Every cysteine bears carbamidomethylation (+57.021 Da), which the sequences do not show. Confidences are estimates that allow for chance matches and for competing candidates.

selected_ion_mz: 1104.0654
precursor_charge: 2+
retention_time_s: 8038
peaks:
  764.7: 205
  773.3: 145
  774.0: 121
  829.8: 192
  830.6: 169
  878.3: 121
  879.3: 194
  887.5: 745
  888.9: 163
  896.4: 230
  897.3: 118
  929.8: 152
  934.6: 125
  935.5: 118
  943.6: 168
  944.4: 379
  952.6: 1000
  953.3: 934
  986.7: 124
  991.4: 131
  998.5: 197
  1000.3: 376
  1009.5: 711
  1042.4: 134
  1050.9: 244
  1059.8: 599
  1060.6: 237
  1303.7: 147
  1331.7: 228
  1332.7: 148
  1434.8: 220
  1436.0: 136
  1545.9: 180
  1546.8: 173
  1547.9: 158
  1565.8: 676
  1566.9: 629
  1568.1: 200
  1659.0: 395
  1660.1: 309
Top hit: DLIQPYVHSMFTLLNMITA (0.90)
Elemental formula: C101H159N23O28S2 | Calculated mass: 2206.1166 Da | Error: -0.2 ppm | Matched intensity: 27% | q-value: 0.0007 | From protein: Importin subunit beta-1 (kap95, O13864) | Measured neutral mass: 2206.116 Da
Annotation: 1331.7 b11, 1545.9 b13, 1659.0 b14, 952.6 b16²⁺, 1059.8 b18²⁺, 1303.7 a11, 1332.7 b11 isotope, 1546.8 b13 isotope, 1660.1 b14 isotope

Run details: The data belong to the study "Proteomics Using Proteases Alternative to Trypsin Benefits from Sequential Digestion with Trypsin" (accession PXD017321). The sample was obtained from Schizosaccharomyces pombe OY26. Recorded for this sample: strain: oy26; material: whole cell lysate; extract: in-gel digest with AspN. Proteins were digested with Asp-N. How were the spectra acquired? On LTQ Orbitrap Elite, using CID. Fragment m/z values are accurate only to about 0.5.